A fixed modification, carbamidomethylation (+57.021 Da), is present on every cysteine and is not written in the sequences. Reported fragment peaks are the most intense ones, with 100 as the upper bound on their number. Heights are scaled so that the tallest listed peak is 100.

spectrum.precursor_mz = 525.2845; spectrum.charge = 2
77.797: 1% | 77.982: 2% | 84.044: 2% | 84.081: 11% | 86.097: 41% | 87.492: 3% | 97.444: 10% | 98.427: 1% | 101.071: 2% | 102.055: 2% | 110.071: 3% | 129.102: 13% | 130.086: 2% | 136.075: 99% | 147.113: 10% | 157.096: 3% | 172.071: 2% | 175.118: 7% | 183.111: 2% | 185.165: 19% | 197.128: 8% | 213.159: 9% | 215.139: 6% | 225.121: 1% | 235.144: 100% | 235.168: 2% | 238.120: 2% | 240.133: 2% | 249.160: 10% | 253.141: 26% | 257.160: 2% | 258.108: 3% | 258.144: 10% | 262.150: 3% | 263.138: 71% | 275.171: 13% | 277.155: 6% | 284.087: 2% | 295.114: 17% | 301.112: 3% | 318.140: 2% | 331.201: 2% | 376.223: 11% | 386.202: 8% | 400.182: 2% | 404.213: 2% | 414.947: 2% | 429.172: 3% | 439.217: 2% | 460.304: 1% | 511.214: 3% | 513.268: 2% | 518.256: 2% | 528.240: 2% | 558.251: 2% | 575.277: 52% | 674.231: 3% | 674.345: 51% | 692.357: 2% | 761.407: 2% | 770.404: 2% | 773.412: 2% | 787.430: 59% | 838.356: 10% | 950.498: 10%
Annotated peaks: y1 +K at 147.113 | y2 +Q at 275.171 | y3 +E at 404.213 | y4 +N at 518.256 | y5 +G at 575.277 | y6 +V at 674.345 | y7 +L at 787.430 | y8 +Y at 950.498 | b2 +VY at 263.138 | b3 +L at 376.223 | y1-H2O at 129.102 | y1-NH3 at 130.086 | y2-H2O at 257.160 | y2-NH3 at 258.144 | y3-H2O at 386.202 | y5-NH3 at 558.251 | y7-NH3 at 770.404 | a2 at 235.144 | internal VG at 157.096 | internal GN at 172.071 | internal LV-CO at 185.165 | internal LV at 213.159 | internal YL-CO at 249.160 | internal EQ at 258.108 | internal YL at 277.155 | internal GNE at 301.112 | internal VGNE at 400.182 | internal GNEQ at 429.172 | Imm-E-H2O at 84.044 | Imm-K-NH3 at 84.081 | Imm-L/I at 86.097 | Imm-Q at 101.071 | Imm-E at 102.055 | Imm-Y at 136.075
Interpretation: VYLVGNEQK (prob. 99%)
PTMs: none; Elemental formula: C47H76N12O15; Theoretical neutral mass: 1048.5553 Da; Mass error: -0.8 ppm; Explained intensity: 83%; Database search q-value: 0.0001; From protein: Regulator of G-protein signaling 14 (Rgs14, P97492); Residues whose order the peaks leave open: none

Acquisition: This one is from Mus musculus. The sample: material: whole brain lysate immunoprecipitate; treatment: anti-Gαo IP, GDP; dose: 100 µM nucleotide; extract: gel plug in-gel tryptic digest. Proteolysis: trypsin. Instrument: Q Exactive Plus; fragmentation: HCD.